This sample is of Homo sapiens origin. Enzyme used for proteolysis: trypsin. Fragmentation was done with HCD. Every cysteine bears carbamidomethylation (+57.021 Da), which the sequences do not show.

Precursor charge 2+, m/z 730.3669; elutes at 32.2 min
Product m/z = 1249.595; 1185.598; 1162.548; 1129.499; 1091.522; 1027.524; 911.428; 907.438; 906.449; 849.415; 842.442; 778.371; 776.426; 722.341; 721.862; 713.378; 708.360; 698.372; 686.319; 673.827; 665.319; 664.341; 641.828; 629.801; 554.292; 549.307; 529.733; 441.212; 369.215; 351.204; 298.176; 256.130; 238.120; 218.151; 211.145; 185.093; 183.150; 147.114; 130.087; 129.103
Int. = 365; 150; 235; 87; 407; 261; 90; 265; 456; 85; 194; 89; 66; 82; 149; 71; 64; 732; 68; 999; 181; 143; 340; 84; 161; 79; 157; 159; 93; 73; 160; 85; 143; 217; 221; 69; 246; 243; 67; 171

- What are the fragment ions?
  129.103,y1-H2O
130.087,y1-NH3
147.114,y1
183.150,a2
185.093,internal PS
211.145,b2
218.151,y2
238.120,internal PSA-H2O
256.130,internal PSA
298.176,b3
351.204,b4-H2O
369.215,b4
441.212,internal PSAGQ
549.307,y5
554.292,b6
641.828,y14-CH4SO²⁺
664.341,y6
665.319,b8-NH3
673.827,y14²⁺
698.372,precursor-CH4SO²⁺
721.862,precursor-NH3²⁺
778.371,y7
842.442,y9-CH4SO
849.415,y8
906.449,y9
911.428,b10
1027.524,y11-CH4SO
1091.522,y11
1129.499,b12
1162.548,y12
1185.598,y13-CH4SO
1249.595,y13

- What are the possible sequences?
  LPSAGQGANDM[Oxidation]ALAK (near certain)

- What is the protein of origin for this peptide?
  Cytospin-A (SPECC1L, Q69YQ0), residues 138 to 152.

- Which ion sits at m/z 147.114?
  That's y1 at m/z 147.114, in other words the last residue (K), charge 1+.